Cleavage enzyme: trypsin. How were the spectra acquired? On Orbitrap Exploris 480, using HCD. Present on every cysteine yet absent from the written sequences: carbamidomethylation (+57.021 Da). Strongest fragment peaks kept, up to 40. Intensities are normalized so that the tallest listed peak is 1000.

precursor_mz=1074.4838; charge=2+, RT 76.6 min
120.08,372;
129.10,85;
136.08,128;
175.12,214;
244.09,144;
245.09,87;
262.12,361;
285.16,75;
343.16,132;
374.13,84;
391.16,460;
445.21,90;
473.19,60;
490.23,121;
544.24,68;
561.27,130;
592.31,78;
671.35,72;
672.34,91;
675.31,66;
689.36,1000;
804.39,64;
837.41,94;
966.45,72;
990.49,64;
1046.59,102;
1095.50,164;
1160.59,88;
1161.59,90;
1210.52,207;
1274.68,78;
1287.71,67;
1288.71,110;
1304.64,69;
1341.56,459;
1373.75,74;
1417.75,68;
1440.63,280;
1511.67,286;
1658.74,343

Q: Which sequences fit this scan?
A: FNEVFAVMDEEFSAELDR
Chance of being right: 0.99
Competing matches: none

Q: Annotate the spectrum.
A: [(175.12, "y1 +R"), (837.41, "y7"), (966.45, "y8 +E"), (1095.50, "y9 +E"), (1210.52, "y10 +D"), (1341.56, "y11 +M"), (1440.63, "y12 +V"), (1511.67, "y13 +A"), (1658.74, "y14 +F"), (262.12, "b2 +FN"), (391.16, "b3 +E"), (490.23, "b4 +V"), (245.09, "b2-17"), (374.13, "b3-17"), (244.09, "int NE"), (343.16, "int NEV"), (120.08, "imm F")]